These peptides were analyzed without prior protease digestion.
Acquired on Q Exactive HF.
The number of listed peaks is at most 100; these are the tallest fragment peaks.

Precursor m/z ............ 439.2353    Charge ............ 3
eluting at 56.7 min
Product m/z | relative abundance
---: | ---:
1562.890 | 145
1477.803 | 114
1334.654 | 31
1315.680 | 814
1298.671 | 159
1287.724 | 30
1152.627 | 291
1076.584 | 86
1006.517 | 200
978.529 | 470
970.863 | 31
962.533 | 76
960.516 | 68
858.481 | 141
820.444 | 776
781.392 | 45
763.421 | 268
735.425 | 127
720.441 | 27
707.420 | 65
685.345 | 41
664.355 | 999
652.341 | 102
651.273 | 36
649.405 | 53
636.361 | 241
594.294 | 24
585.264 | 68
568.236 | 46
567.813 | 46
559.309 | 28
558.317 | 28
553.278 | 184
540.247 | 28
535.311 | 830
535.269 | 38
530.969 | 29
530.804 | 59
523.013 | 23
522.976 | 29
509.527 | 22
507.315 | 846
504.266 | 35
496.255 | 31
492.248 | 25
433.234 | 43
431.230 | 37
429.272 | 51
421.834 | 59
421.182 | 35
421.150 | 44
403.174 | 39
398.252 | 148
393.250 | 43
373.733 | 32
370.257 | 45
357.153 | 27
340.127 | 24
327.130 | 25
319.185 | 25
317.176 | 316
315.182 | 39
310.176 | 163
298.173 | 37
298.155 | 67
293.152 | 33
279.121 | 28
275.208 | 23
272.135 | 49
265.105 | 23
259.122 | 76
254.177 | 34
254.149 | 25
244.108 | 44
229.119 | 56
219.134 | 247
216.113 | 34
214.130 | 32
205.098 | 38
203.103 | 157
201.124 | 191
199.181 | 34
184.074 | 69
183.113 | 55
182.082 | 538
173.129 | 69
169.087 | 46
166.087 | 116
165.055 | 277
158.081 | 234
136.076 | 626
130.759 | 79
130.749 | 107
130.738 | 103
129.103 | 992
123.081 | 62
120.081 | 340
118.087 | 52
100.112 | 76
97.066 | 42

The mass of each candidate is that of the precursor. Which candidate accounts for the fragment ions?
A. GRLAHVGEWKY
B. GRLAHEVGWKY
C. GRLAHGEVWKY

Answer: B

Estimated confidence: 99%
Peak annotations: [(136.076, "imm Y"), (182.082, "y1"), (214.130, "b2"), (293.152, "y2-NH3"), (310.176, "y2"), (370.257, "a4"), (398.252, "b4"), (433.234, "prec-H2O+++"), (496.255, "y3"), (507.315, "a5"), (535.269, "y4-H2O"), (535.311, "b5"), (553.278, "y4"), (567.813, "b10++"), (636.361, "a6"), (652.341, "y5"), (664.355, "b6"), (735.425, "a7"), (763.421, "b7"), (781.392, "y6"), (820.444, "b8"), (978.529, "a9"), (1006.517, "b9")]